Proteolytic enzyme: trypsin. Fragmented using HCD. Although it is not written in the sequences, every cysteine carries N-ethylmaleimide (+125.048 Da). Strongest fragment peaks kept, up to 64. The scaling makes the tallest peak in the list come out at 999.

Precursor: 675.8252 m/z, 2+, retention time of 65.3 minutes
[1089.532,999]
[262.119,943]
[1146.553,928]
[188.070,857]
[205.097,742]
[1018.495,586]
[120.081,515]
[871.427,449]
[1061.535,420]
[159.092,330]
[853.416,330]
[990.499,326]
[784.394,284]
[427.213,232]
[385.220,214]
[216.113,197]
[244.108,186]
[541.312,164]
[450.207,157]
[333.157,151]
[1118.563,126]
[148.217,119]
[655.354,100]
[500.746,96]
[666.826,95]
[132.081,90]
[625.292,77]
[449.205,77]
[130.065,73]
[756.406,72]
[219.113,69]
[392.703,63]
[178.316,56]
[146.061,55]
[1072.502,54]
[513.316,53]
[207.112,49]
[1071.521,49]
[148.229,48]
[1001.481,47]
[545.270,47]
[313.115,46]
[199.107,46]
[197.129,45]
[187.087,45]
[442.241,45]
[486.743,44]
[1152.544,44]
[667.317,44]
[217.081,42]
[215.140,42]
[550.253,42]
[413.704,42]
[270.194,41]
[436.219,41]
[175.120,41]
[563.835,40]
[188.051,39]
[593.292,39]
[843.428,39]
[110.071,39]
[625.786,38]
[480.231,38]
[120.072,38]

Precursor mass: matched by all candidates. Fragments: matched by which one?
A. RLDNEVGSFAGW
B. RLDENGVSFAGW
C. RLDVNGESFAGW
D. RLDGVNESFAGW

It's D: RLDGVNESFAGW. A count of matched b and y ions gives 14 for A, 14 for B, 15 for C and 17 for D.

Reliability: 99%
Fragment matches:
y1 205.097
y2 262.119
y3 333.157
y4 480.231
b2 270.194
b3 385.220
b4 442.241
b5 541.312
b6 655.354
b7 784.394
b7++ 392.703
b8 871.427
b8++ 436.219
b9 1018.495
b10 1089.532
b10++ 545.270
b11 1146.553
y1-H2O 187.087
y2-H2O 244.108
b8-H2O 853.416
b8-H2O++ 427.213
b9-H2O++ 500.746
b10-H2O 1071.521
b10-NH3 1072.502
a5 513.316
a7 756.406
a8 843.428
a9 990.499
a10 1061.535
a11 1118.563
precursor-H2O++ 666.826
precursor-NH3++ 667.317
int ES 217.081
int FA 219.113
immonium F 120.081
immonium W 159.092